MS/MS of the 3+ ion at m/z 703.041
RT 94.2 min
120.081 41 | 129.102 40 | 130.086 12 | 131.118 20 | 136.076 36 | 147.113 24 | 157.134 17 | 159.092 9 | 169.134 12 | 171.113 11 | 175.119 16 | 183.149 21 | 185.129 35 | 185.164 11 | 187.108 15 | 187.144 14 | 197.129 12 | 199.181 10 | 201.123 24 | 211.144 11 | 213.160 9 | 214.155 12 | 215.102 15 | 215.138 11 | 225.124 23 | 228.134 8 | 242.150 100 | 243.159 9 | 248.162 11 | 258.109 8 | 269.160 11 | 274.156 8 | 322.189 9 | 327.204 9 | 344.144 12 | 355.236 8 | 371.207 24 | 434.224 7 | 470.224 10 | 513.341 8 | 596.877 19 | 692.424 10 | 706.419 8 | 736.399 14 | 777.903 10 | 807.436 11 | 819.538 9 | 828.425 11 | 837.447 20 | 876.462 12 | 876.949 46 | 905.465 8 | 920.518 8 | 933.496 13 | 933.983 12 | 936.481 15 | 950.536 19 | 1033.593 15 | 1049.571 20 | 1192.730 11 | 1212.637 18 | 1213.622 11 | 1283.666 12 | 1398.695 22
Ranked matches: {"IQLPTGVDAYLEDLKQ[+0.9840]FR": "98%"}
Molecular formula: C96H151N23O30
Calculated mass: 2106.0997 Da
Intensity explained: 42%
Cleavages seen: 13 of 17
Annotation: 120.08 immonium F, 136.08 immonium Y, 175.12 y1, 214.16 a2, 225.12 b2-NH3, 242.15 b2, 322.19 y2, 355.24 b3, 470.22 internal PTGVD, 692.42 y5, 777.90 y13(2+), 807.44 y6, 828.43 y14(2+), 876.95 y15(2+), 933.50 y16(2+), 936.48 y7, 1049.57 y8, 1212.64 y9, 1283.67 y10, 1398.70 y11

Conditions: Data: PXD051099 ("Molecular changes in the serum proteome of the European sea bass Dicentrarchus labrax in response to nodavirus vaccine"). The biological source of the sample is Dicentrarchus labrax. The sample: material: blood serum. For digestion, trypsin was used. The peptides were measured on Orbitrap Exploris 480.